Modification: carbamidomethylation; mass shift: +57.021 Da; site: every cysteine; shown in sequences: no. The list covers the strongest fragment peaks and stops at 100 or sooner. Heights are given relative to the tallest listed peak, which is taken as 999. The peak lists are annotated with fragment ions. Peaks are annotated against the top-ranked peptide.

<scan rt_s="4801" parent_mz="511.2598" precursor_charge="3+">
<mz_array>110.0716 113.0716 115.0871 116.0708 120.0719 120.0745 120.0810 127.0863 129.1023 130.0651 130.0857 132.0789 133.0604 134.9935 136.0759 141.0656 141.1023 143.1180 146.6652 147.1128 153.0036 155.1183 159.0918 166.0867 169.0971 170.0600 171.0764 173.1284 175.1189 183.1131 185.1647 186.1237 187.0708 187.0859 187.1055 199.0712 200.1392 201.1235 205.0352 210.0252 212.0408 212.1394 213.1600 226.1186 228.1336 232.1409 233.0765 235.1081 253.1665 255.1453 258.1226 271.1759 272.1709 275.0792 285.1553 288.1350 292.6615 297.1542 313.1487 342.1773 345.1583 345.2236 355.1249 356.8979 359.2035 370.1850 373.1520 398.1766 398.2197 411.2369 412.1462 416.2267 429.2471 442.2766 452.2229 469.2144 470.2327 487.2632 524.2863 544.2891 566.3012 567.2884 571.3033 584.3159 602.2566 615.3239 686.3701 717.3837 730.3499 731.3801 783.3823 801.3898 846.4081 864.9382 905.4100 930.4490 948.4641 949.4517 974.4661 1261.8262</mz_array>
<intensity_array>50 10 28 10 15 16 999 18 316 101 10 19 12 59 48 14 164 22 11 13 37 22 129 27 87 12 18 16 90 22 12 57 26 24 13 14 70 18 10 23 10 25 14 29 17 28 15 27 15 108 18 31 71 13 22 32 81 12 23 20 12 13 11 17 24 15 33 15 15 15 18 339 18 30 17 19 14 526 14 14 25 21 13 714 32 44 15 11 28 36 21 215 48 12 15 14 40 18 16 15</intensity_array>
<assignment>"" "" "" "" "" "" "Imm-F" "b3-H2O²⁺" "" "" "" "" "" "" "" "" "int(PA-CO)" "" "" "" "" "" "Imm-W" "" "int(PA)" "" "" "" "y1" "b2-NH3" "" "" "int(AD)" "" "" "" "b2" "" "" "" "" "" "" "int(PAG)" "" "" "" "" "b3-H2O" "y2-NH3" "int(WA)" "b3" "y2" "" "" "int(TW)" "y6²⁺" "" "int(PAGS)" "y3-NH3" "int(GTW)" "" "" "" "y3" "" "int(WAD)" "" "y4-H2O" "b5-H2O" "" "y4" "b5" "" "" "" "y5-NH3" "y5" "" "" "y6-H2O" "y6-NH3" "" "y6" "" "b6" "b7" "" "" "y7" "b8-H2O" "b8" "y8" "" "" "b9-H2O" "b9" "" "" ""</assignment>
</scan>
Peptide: AKAGTWADFPAGSPR (confidence 99%)
Molecular formula: C69H102N20O20; Calculated mass: 1530.7579 Da; Error: -0.2 ppm; Bond coverage: 12 of 14; Protein: Dnaj-like protein (LtaPh_3011400, A0A640KMY6); Protein positions: 161-175; Taxon: Leishmania tarentolae

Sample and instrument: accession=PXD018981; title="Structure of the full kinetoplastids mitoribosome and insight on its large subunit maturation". Organisms in this study: Leishmania tarentolae and Trypanosoma cruzi cruzi. The digestion used trypsin. For these measurements the instrument was Q Exactive and fragmentation was done by HCD.